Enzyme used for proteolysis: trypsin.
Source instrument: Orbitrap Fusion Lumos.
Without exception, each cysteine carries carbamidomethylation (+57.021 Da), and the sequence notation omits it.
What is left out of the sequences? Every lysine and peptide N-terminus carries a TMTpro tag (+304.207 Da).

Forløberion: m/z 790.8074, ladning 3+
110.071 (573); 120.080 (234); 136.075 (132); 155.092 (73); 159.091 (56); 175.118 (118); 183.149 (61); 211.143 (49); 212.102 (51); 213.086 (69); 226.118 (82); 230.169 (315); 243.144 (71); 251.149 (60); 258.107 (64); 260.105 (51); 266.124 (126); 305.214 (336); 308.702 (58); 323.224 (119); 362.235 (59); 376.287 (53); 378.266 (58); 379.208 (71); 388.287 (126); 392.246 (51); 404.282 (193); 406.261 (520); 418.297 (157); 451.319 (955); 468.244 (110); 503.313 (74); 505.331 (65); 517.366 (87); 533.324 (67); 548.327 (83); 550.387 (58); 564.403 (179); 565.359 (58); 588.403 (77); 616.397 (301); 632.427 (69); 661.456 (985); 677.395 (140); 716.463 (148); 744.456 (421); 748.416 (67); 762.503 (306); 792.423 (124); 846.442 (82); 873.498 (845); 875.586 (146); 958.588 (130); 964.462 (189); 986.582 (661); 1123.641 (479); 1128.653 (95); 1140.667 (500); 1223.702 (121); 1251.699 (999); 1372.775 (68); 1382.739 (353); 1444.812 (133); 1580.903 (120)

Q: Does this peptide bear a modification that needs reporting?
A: No reportable modification.

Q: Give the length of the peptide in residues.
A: The peptide has 15 residues.

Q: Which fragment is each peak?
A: 451.319: y(1)+, 564.403: y(2)+, 661.456: y(3)+, 762.503: y(4)+, 875.586: y(5)+, 406.261: b(1)+, 503.313: b(2)+, 616.397: b(3)+, 744.456: b(4)+, 873.498: b(5)+, 986.582: b(6)+, 1123.641: b(7)+, 1251.699: b(8)+, 1382.739: b(9)+, 748.416: b(10)++, 378.266: a(1)+, 588.403: a(3)+, 716.463: a(4)+, 958.588: a(6)+, 1223.702: a(8)+, 183.149: PL-CO internal, 211.143: PL internal, 251.149: LH internal, 258.107: QE internal, 260.105: QM internal, 266.124: HQ internal, 379.208: LHQ internal, 468.244: PLQE internal, 110.071: imm H, 305.214: intact tag

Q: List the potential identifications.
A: TPLQELHQMILTPIK - 0.99

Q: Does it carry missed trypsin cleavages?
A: Missed sites: 0.

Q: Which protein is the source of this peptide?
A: Protein Smaug homolog 1 (Samd4a, Q8CBY1), residues 402 to 416 (other genes whose proteins hold it: 1).

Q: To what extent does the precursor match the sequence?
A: Calculated m/z 790.8073 implies an error of +0.1 ppm.